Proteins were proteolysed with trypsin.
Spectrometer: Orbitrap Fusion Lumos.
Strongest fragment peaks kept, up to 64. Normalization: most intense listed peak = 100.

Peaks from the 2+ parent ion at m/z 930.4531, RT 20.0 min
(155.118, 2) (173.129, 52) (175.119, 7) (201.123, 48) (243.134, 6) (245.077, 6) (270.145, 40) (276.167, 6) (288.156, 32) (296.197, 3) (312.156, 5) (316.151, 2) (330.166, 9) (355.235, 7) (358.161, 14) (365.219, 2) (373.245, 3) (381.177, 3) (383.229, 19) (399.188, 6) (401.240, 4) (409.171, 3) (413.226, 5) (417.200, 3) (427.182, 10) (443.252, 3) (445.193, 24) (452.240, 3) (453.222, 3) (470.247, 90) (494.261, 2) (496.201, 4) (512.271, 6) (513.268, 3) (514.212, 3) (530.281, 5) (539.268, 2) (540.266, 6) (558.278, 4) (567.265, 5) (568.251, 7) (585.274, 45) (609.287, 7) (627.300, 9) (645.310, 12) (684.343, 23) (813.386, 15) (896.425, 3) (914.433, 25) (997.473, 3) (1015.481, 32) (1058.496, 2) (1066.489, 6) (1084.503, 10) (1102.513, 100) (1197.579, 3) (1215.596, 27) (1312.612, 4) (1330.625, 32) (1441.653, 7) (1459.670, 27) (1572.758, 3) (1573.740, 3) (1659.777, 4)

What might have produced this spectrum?
SLSIEDISTTEVDGHTR - 99%

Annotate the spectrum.
y10 1102.513, y4 470.247, a2 173.129, b2 201.123, y5 585.274, b3-H2O 270.145, y9 1015.481, y12 1330.625, b3 288.156, y13 1459.670, y11 1215.596, y8 914.433, internal SIED 445.193, y6 684.343, b4-H2O 383.229, y7 813.386, internal IED 358.161, b6 645.310, y10-H2O 1084.503, b6-H2O 627.300, internal SIE 330.166, y13-H2O 1441.653, y1 175.119, y5-NH3 568.251, y2 276.167, b5-H2O 512.271, internal IE 243.134, internal ED 245.077, y3 413.226, b5 530.281, y5-H2O 567.265, internal SIE-H2O 312.156, b4 401.240, y15 1659.777, y12-H2O 1312.612, y9-H2O 997.473, a4 373.245, y4-H2O 452.240, internal DIST 417.200, y4-NH3 453.222, y14 1572.758, internal LSIE 443.252, y8-H2O 896.425, y11-H2O 1197.579, internal DIS 316.151

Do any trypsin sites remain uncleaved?
No site was missed.